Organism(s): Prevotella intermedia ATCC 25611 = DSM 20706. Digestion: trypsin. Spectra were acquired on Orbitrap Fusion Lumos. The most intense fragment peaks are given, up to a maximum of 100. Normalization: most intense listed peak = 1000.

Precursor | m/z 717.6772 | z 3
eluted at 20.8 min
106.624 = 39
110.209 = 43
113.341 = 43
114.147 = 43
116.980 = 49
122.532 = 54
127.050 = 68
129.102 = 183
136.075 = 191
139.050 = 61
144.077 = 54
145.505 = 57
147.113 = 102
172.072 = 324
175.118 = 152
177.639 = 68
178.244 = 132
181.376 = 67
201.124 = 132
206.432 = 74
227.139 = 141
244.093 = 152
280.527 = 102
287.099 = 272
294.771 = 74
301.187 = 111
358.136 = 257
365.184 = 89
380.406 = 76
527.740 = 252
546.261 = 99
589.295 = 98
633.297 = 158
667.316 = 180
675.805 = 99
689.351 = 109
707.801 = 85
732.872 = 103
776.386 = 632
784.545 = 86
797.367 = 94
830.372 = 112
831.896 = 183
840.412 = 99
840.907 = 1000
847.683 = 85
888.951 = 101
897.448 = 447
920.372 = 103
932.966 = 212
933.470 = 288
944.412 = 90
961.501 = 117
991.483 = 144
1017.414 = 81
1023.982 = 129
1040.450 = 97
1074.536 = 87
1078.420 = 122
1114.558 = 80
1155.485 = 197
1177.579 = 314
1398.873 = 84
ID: NGDAIESSTVSQ(deam)KEGKETNR
How sure: 70%
Alternatives: NGDAIESSTVSQKEGKETN(deam)R [30%]
The doubt is over which residue is modified.
Measured neutral mass: 2150.010 Da
Fragment annotation for the first candidate:
840.907 → y15²⁺
776.386 → y14²⁺
897.448 → y16²⁺
172.072 → b2
1177.579 → y10
933.470 → y17²⁺ M+1
287.099 → b3
358.136 → b4
932.966 → y17²⁺
831.896 → y15-H2O²⁺
175.118 → y1
244.093 → internal GDA
201.124 → internal TV
961.501 → y8
689.351 → y12²⁺
732.872 → y13²⁺
589.295 → y10²⁺
144.077 → a2